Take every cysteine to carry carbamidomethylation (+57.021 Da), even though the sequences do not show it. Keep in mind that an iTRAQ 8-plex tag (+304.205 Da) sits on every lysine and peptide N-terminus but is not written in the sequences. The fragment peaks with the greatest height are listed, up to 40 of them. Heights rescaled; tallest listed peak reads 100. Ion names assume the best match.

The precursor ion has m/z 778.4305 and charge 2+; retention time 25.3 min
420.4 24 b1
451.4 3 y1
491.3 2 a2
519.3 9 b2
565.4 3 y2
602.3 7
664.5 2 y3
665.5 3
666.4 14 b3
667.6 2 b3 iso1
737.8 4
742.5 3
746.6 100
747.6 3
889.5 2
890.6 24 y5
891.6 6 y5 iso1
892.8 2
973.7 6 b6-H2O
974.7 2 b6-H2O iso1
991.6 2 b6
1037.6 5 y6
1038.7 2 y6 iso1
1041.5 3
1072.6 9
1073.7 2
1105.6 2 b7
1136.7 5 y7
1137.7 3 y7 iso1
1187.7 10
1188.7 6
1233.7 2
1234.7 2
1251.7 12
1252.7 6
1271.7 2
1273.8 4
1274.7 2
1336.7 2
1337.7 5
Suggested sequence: DVM[Oxidation]PEVNK, 99%
Modified residues: oxidation on M3 | Chemical formula: C53[13C]14H114N16[15N]2O21S | Theoretical neutral mass: 1554.8537 Da | Matched intensity: 38% | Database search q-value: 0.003 | From protein: Glucose-6-phosphate isomerase (Gpi, Q6P6V0)

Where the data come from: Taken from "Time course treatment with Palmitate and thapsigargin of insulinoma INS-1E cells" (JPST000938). Sample: Rattus rattus. Experimental condition: material: INS-1E insulinoma cells; strain: INS-1E. Proteins were proteolysed with trypsin. The instrument in this experiment was LTQ Orbitrap Velos; ions were fragmented by CID. Fragment masses are of low resolution, good to about 0.5 m/z.